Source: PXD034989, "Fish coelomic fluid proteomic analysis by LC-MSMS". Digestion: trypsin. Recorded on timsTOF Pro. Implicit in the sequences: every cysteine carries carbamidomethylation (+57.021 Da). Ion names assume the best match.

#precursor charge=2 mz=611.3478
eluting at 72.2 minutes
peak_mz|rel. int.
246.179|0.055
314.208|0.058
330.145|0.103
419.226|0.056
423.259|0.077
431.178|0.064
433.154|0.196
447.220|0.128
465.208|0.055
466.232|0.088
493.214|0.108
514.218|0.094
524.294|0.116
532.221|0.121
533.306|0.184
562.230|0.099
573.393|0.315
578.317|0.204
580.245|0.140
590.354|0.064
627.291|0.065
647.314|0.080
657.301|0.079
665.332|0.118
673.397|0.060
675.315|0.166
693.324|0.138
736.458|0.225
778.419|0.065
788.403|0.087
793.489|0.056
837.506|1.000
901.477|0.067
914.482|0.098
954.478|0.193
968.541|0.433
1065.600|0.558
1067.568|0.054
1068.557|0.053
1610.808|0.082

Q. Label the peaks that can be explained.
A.
314.21: SLL internal
330.15: PMT internal
493.21: PMTY internal
524.29: y9-H2O^2+
533.31: y9^2+
573.39: y5
580.25: PMTYS internal
693.32: PMTYSL internal
736.46: y6
837.51: y7
968.54: y8
1065.60: y9

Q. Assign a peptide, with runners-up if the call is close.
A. GVPMTYSLLLK, probability 0.99

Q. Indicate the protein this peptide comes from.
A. Alpha-2-macroglobulin-like (LOC113054717, A0A6P6KVE8, Carassius auratus), residues 1412 to 1422; the same sequence is also encoded elsewhere (other genes: 5).